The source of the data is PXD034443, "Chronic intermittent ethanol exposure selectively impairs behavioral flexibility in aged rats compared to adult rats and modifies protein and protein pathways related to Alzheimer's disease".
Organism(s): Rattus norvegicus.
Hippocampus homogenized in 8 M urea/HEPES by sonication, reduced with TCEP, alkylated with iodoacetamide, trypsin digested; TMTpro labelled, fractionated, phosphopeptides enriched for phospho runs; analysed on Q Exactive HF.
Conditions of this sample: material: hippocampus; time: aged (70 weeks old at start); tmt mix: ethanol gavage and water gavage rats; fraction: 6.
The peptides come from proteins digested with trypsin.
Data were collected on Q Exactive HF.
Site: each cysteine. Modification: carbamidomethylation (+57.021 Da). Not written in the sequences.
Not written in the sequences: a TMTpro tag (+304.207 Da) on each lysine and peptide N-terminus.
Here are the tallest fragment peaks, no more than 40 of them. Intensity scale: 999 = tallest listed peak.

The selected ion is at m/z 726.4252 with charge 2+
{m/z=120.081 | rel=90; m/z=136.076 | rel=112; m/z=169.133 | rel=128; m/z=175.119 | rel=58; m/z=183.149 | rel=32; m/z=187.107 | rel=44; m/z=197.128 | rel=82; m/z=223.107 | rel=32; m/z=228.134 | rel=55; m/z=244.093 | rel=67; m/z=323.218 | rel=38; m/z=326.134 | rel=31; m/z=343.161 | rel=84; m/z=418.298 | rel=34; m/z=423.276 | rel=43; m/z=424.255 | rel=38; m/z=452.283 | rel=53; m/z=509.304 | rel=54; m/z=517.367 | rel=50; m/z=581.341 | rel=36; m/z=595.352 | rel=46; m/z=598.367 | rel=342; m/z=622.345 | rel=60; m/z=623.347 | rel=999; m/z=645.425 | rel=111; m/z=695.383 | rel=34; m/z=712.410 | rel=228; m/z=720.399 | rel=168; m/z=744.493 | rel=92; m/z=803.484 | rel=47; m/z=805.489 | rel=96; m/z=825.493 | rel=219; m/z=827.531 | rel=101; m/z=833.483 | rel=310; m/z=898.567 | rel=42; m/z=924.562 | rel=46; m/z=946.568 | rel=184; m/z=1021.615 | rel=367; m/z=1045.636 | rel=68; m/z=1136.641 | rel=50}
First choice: IVQVTAADAFL
Confidence in the match: 0.70
Lower-ranked matches: other, 0.30
Precursor neutral mass: 1450.836 Da
Assigned peaks:
{m/z=120.081 | rel=90 | label=Imm-F; m/z=136.076 | rel=112 | label=none; m/z=169.133 | rel=128 | label=none; m/z=175.119 | rel=58 | label=none; m/z=183.149 | rel=32 | label=none; m/z=187.107 | rel=44 | label=none; m/z=197.128 | rel=82 | label=none; m/z=223.107 | rel=32 | label=none; m/z=228.134 | rel=55 | label=none; m/z=244.093 | rel=67 | label=none; m/z=323.218 | rel=38 | label=none; m/z=326.134 | rel=31 | label=none; m/z=343.161 | rel=84 | label=none; m/z=418.298 | rel=34 | label=b1; m/z=423.276 | rel=43 | label=none; m/z=424.255 | rel=38 | label=none; m/z=452.283 | rel=53 | label=none; m/z=509.304 | rel=54 | label=none; m/z=517.367 | rel=50 | label=b2; m/z=581.341 | rel=36 | label=none; m/z=595.352 | rel=46 | label=none; m/z=598.367 | rel=342 | label=none; m/z=622.345 | rel=60 | label=none; m/z=623.347 | rel=999 | label=none; m/z=645.425 | rel=111 | label=b3; m/z=695.383 | rel=34 | label=none; m/z=712.410 | rel=228 | label=none; m/z=720.399 | rel=168 | label=none; m/z=744.493 | rel=92 | label=b4; m/z=803.484 | rel=47 | label=none; m/z=805.489 | rel=96 | label=none; m/z=825.493 | rel=219 | label=none; m/z=827.531 | rel=101 | label=b5-H2O; m/z=833.483 | rel=310 | label=none; m/z=898.567 | rel=42 | label=b6-H2O; m/z=924.562 | rel=46 | label=none; m/z=946.568 | rel=184 | label=none; m/z=1021.615 | rel=367 | label=none; m/z=1045.636 | rel=68 | label=none; m/z=1136.641 | rel=50 | label=none}